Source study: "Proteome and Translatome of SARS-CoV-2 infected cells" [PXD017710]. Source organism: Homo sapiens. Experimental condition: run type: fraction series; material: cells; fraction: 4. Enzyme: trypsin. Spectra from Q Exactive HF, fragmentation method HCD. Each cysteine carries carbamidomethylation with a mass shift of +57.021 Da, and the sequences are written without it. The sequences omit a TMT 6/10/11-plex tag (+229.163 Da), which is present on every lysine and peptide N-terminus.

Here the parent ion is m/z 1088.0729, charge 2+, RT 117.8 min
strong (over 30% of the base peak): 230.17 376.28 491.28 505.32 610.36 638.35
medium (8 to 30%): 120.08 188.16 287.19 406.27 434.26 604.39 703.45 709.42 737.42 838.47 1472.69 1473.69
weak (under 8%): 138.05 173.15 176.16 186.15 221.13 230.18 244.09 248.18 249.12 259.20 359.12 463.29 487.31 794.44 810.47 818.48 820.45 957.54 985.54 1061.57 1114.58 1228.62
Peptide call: GFGFVTFENEDVVEK (prob. 99%)
Elemental formula: C95[13C]8H153N19[15N]2O30 | Precursor error: +0.5 ppm | Species: Homo sapiens | Neutral mass: 2174.131 Da | Order not fixed by the main ion series: none
Matched peaks: 120.08 (immonium F); 221.13 (int. TF-CO); 230.17 (intact tag); 244.09 (int. EN); 249.12 (int. TF); 259.20 (a1); 287.19 (b1); 359.12 (int. NED); 376.28 (y1); 406.27 (a2); 434.26 (b2); 463.29 (a3); 487.31 (y2-H2O); 491.28 (b3); 505.32 (y2); 604.39 (y3); 610.36 (a4); 638.35 (b4); 703.45 (y4); 709.42 (a5); 737.42 (b5); 810.47 (a6); 818.48 (y5); 820.45 (b6-H2O); 838.47 (b6); 957.54 (a7); 985.54 (b7); 1061.57 (y7); 1114.58 (b8); 1228.62 (b9); 1472.69 (b11); 1473.69 (b11 isotope)